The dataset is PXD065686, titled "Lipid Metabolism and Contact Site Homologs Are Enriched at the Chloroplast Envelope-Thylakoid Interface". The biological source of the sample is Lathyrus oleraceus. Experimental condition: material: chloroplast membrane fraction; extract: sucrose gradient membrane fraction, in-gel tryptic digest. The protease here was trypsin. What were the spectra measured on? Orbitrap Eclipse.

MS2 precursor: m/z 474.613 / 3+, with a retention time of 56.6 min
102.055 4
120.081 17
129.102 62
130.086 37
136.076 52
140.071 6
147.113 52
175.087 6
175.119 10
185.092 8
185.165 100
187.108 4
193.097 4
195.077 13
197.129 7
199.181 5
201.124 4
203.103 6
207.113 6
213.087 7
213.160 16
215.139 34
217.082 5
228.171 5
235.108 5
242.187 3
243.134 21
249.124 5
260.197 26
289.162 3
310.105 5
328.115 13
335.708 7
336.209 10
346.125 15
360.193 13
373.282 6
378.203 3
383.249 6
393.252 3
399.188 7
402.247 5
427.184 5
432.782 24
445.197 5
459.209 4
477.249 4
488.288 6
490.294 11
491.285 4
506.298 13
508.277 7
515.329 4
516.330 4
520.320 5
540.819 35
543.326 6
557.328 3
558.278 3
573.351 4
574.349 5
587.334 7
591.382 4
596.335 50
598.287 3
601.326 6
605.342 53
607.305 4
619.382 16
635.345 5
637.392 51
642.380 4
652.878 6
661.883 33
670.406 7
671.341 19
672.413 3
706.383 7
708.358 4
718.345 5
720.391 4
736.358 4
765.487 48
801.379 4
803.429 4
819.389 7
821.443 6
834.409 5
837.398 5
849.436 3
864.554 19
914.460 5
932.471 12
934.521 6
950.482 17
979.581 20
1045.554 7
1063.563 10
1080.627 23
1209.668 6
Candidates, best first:
  VIETDVKYTLIK, probability 99%
PTMs: none | Formula: C66H112N14O20 | Matched intensity: 71% | Protein match: NAD(P)-binding domain-containing protein (KIW84_075688, A0A9D4ZZT6) | Species: Pisum sativum | Residues whose order the peaks leave open: Y8-T9
Peak assignments: 185.17 = a2; 129.10 = y1-H2O; 605.34 = y10²⁺; 136.08 = imm Y; 147.11 = y1; 637.39 = y5; 596.34 = y10-H2O²⁺; 765.49 = y6; 130.09 = y1-NH3; 540.82 = y9²⁺; 215.14 = int. TL; 661.88 = y11²⁺; 260.20 = y2; 432.78 = y7²⁺; 1080.63 = y9; 243.13 = int. IE; 979.58 = y8; 864.55 = y7; 619.38 = y5-H2O; 213.16 = b2; 346.13 = int. ETD; 360.19 = int. YTL-H2O; 506.30 = int. KYTL; 328.12 = int. ETD-H2O; 490.29 = y8²⁺; 197.13 = int. TL-H2O; 373.28 = y3; 383.25 = y6²⁺; 652.88 = y11-H2O²⁺; 1209.67 = y10; 228.17 = int. VK; 217.08 = int. TD; 445.20 = int. ETDV; 459.21 = int. IETD; 102.06 = imm E; 491.29 = int. YTLI; 558.28 = b5; 242.19 = y2-H2O; 378.20 = int. YTL